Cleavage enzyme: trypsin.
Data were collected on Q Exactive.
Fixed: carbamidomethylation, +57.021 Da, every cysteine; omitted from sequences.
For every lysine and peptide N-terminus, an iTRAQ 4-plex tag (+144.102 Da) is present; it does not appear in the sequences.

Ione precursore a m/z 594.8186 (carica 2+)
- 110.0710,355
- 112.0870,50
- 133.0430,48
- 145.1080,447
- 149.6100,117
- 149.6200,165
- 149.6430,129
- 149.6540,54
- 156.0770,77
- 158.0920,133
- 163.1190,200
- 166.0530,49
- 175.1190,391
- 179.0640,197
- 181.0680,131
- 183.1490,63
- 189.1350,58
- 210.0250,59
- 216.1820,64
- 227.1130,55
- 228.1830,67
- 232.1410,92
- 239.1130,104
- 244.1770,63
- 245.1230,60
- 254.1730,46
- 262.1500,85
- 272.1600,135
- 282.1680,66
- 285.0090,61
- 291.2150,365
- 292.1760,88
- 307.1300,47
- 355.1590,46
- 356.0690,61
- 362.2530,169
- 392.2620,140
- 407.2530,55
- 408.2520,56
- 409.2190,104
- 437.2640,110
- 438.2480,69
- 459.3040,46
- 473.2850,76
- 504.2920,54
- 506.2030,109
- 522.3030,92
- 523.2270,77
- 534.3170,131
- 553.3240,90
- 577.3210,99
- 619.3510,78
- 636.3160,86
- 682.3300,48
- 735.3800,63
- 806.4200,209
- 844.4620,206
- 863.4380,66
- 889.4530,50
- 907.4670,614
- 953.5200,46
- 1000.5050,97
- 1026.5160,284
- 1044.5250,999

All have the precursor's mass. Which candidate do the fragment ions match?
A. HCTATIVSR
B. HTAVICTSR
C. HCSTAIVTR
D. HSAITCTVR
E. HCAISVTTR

Answer: B
Per candidate, the matched b and y ions number 4 for A, 9 for B, 3 for C, 5 for D and 3 for E.

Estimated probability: 0.99
Peaks accounted for: 907.4670 y8, 145.1080 cleaved tag, 175.1190 y1, 110.0710 Imm-H, 806.4200 y7, 272.1600 TAV internal, 158.0920 y1-NH3, 506.2030 y4-NH3, 553.3240 b4, 636.3160 y5, 262.1500 y2, 523.2270 y4, 282.1680 b1, 735.3800 y6, 245.1230 y2-NH3, 889.4530 y8-H2O, 112.0870 Imm-R-NH3, 133.0430 Imm-C(cam), 254.1730 a1